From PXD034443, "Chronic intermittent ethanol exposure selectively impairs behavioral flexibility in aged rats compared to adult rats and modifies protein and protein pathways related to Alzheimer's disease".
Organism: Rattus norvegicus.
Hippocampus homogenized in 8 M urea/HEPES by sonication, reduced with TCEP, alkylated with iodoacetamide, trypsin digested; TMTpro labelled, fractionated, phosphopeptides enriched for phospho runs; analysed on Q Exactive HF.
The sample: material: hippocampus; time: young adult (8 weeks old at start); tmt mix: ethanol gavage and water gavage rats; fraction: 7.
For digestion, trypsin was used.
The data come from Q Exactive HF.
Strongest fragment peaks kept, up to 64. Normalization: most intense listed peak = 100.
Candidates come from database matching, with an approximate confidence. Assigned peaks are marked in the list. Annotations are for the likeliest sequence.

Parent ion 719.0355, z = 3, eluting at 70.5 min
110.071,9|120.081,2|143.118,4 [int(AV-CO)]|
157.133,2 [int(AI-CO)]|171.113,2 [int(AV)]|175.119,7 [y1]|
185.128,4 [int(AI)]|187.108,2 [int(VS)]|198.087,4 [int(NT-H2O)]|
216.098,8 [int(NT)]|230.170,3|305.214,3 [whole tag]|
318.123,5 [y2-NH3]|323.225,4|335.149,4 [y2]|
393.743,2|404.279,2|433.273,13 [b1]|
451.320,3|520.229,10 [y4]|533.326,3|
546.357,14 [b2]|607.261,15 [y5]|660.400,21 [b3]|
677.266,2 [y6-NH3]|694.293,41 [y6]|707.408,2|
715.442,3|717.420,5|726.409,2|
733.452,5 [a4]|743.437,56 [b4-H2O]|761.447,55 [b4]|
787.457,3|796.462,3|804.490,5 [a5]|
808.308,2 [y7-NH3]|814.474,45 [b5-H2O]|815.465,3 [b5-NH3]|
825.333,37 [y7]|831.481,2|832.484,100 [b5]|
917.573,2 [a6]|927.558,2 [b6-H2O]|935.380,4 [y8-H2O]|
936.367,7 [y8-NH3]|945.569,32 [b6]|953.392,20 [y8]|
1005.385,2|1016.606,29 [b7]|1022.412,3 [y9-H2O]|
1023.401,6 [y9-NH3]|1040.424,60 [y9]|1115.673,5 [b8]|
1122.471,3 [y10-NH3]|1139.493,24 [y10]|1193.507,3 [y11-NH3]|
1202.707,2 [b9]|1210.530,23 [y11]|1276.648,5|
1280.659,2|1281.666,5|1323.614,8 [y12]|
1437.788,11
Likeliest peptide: (+304.21)-QLNTAIAVSQMSSGQC(+57.02)R
How sure: 99%
Next best: nothing close
Chemical formula: C81[13C]7H152N26[15N]2O30S2; Monoisotopic mass: 2154.0846 Da; Precursor neutral mass: 2154.085 Da; Order not shown by the fragments: G14-Q15